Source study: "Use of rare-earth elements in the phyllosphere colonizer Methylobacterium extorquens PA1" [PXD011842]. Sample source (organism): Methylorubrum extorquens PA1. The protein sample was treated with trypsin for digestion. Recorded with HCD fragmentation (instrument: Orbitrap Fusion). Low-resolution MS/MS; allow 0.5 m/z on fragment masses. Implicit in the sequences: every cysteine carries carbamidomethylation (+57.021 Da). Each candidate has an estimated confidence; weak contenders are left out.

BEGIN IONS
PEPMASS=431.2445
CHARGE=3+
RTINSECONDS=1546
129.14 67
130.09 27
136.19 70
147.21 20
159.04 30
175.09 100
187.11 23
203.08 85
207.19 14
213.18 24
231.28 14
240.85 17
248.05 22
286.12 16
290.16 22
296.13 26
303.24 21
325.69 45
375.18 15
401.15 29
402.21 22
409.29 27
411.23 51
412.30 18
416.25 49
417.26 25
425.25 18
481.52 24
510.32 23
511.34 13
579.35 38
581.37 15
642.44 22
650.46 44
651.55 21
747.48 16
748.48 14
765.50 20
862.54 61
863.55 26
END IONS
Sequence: KAMVPDAYIKR
Confidence: 99%
Formula: C58H98N16O15S
Theoretical neutral mass: 1290.7118 Da
Intensity explained: 50%
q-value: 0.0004
Stretches of unproven order: K1-M3
Ions assigned: 136.19: imm Y, 175.09: y1, 290.16: y4^2, 303.24: y2, 325.69: y5^2, 416.25: y3, 425.25: parent-H2O^3, 481.52: y8^2, 510.32: b5-NH3, 579.35: y4, 642.44: b6, 650.46: y5, 651.55: y5 iso1, 747.48: y6-H2O, 765.50: y6, 862.54: y7, 863.55: y7 iso1